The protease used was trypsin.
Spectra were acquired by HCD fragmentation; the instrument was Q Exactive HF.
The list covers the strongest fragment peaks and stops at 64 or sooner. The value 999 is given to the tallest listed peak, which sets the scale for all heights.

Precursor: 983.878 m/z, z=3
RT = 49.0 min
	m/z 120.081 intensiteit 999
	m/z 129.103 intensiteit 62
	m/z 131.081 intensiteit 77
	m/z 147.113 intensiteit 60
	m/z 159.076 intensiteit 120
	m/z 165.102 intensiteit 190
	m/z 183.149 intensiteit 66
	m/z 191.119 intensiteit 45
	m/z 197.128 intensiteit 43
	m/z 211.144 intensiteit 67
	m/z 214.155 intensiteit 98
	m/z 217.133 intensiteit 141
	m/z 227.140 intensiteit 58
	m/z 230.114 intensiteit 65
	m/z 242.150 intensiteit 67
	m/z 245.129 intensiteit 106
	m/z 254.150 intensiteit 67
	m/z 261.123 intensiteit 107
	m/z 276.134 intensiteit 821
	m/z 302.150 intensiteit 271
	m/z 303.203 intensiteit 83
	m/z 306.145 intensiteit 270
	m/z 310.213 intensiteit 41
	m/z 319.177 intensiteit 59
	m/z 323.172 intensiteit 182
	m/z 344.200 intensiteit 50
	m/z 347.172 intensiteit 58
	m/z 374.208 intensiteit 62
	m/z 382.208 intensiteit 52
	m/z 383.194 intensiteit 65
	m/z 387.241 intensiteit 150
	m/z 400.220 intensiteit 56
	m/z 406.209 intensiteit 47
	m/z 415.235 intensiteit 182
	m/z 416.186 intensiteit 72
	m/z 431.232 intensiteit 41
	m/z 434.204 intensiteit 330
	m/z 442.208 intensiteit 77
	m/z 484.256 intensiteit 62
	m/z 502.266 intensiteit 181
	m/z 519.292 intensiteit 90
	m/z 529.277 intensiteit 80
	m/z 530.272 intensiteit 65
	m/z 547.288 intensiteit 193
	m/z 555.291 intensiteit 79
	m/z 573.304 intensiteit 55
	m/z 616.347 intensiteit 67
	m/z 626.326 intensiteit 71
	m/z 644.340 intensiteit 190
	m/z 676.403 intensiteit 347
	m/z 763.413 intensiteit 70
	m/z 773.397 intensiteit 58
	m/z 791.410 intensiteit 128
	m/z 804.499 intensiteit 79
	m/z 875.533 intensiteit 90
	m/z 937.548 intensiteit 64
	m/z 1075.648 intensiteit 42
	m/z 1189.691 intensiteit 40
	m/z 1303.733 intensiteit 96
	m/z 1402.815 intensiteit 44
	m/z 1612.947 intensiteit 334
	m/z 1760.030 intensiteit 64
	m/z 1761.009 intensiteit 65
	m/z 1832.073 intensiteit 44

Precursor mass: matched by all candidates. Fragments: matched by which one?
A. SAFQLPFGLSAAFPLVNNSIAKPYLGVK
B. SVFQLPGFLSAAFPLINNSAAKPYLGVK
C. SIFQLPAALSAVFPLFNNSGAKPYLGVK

Choice A (SAFQLPFGLSAAFPLVNNSIAKPYLGVK).

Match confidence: 0.99
Annotation: y1+ +K (147.113); y3+ +GV (303.203); y6+ +PYL (676.403); y7+ +K (804.499); y8+ +A (875.533); y10+ +SI (1075.648); y11+ +N (1189.691); y12+ +N (1303.733); y13+ +V (1402.815); y15+ +PL (1612.947); b2+ +SA (159.076); b3+ +F (306.145); b4+ +Q (434.204); b5+ +L (547.288); b6+ +P (644.340); b7+ +F (791.410); y1-H2O+ (129.103); b5-H2O+ (529.277); b6-H2O+ (626.326); b7-H2O+ (773.397); a2+ (131.081); a4+ (406.209); a5+ (519.292); a6+ (616.347); a7+ (763.413); int(LP-CO) (183.149); int(LP) (211.144); int(QL-CO) (214.155); int(PF-CO) (217.133); int(SAA) (230.114); int(QL) (242.150); int(PF) (245.129); int(PY) (261.123); int(FQ) (276.134); int(PFG) (302.150); int(PLV) (310.213); int(AFQ) (347.172); int(PYL) (374.208); int(LPFG) (415.235); int(PYLG) (431.232); int(PFGLS) (502.266); int(PFGLSA) (573.304); immonium F (120.081)